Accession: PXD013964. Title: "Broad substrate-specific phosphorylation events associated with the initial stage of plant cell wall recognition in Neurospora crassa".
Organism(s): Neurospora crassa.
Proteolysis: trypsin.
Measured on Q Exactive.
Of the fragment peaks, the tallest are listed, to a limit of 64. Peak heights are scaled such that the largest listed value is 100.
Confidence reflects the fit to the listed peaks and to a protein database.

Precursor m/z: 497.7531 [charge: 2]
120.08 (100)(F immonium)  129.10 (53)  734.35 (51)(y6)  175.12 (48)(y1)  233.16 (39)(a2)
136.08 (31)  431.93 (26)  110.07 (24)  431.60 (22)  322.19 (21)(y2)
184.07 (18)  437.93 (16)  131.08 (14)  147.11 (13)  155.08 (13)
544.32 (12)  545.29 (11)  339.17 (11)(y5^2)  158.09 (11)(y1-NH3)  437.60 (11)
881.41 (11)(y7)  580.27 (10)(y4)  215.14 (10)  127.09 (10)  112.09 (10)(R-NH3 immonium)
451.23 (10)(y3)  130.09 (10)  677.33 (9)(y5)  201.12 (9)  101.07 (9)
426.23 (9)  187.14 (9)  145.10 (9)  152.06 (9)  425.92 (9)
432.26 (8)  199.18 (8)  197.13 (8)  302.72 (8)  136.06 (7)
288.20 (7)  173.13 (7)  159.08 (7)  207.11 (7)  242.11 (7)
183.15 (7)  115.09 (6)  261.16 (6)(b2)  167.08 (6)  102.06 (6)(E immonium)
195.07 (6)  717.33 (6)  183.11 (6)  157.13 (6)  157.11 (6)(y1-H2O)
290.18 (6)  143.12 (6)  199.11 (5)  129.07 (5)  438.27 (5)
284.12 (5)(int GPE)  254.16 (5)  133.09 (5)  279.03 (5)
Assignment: LFGPEEFR
Certainty: very strong
Modified residues: none; Molecular formula: C47H67N11O13; Calculated mass: 993.4920 Da; Mass error: -0.3 ppm; Bonds covered: 7 of 7; Source protein: Glutathione reductase (gtr-1, Q873E8); Neutral mass: 993.492 Da; Residues the ladder does not order: none